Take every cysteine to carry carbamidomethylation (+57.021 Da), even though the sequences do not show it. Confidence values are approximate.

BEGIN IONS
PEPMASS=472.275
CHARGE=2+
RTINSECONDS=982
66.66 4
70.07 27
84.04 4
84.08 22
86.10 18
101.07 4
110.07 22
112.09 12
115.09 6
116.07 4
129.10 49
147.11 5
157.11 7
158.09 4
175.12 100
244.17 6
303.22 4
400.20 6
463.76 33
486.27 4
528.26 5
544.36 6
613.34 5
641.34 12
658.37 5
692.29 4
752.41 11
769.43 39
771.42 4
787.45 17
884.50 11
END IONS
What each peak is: y1 +R (175.12) | y2 +K (303.22) | y4 +QL (544.36) | y6 +NE (787.45) | b3 +RNE (400.20) | b4 +Q (528.26) | b5 +L (641.34) | b6 +K (769.43) | y1-H2O (157.11) | y1-NH3 (158.09) | b6-NH3 (752.41) | a5 (613.34) | p-NH3^2 (463.76) | immonium E-H2O (84.04) | immonium K-NH3 (84.08) | immonium L/I (86.10) | immonium Q (101.07) | immonium R-NH3 (112.09)
Sequence: RNEQLKR
Confidence in the match: confident
Formula: C38H70N16O12; Calculated monoisotopic mass: 942.5359 Da; Explained intensity: 67%; Backbone bonds with an ion: 5 of 6; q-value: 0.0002; Protein's organism: Mus musculus; Stretches of unproven order: N2-E3

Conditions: The sample derives from Mus musculus. Recorded for this sample: material: whole brain lysate immunoprecipitate; treatment: anti-Gαo IP, GDP; dose: 100 µM nucleotide; extract: gel plug in-gel tryptic digest. Cleavage enzyme: trypsin. MS used: Q Exactive Plus.